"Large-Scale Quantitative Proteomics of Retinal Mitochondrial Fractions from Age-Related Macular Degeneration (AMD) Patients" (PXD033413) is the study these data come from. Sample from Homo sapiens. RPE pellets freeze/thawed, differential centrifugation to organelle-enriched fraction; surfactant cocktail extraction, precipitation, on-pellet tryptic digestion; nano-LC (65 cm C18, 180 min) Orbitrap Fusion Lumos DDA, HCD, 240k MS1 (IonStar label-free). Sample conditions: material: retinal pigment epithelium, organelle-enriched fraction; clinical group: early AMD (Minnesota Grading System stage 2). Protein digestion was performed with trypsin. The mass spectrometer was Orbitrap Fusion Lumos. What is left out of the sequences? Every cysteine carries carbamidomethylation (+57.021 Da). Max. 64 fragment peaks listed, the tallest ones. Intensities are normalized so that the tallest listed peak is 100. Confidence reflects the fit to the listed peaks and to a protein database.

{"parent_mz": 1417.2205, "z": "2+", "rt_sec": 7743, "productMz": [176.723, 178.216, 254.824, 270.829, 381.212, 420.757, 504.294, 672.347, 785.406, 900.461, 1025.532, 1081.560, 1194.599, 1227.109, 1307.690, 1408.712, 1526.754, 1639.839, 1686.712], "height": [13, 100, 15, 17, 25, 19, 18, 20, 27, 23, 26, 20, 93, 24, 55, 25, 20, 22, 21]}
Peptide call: AYIRPGGVHQDLPLGLMDDIYQFSK 0.90
Modifications: none | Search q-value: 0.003 | Protein: NADH dehydrogenase [ubiquinone] iron-sulfur protein 2, mitochondrial (NDUFS2, O75306) | Position in protein: 225-249 | Species: Homo sapiens | Observed mass: 2832.426 Da | Peptide ends: one end was not made by the enzyme
Labelled peaks: y3 at 381.212, b4 at 504.294, y5 at 672.347, y6 at 785.406, y7 at 900.461, b20²⁺ at 1081.560, b11 at 1194.599, b22²⁺ at 1227.109, b12 at 1307.690, prec-NH3²⁺ at 1408.712, y13 at 1526.754, y14 at 1639.839